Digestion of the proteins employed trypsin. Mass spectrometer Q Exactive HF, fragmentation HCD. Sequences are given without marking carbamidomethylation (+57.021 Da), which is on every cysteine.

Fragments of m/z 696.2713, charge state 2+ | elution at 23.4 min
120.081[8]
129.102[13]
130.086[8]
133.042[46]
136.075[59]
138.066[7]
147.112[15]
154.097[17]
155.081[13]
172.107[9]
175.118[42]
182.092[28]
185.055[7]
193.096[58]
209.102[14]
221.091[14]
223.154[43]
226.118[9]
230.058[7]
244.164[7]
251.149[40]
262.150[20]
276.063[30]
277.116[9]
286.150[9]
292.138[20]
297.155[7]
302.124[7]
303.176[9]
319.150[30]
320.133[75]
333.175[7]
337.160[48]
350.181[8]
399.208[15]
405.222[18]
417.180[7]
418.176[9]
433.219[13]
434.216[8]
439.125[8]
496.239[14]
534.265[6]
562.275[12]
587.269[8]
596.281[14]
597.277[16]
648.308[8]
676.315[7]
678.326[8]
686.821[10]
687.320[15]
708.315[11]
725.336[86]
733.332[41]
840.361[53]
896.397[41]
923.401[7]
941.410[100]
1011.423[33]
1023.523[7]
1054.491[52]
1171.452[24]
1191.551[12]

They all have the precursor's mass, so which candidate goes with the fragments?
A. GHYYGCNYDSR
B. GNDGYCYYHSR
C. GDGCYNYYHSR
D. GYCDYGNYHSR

D, GYCDYGNYHSR. Matched b and y ion counts: 2 for A, 5 for B, 5 for C and 10 for D.

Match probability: 99%
Peak labels:
175.118,y1
262.150,y2
399.208,y3
562.275,y4
676.315,y5
733.332,y6
896.397,y7
1011.423,y8
1171.452,y9
221.091,b2
193.096,a2
439.125,internal YCD
133.042,imm C(cam)
136.075,imm Y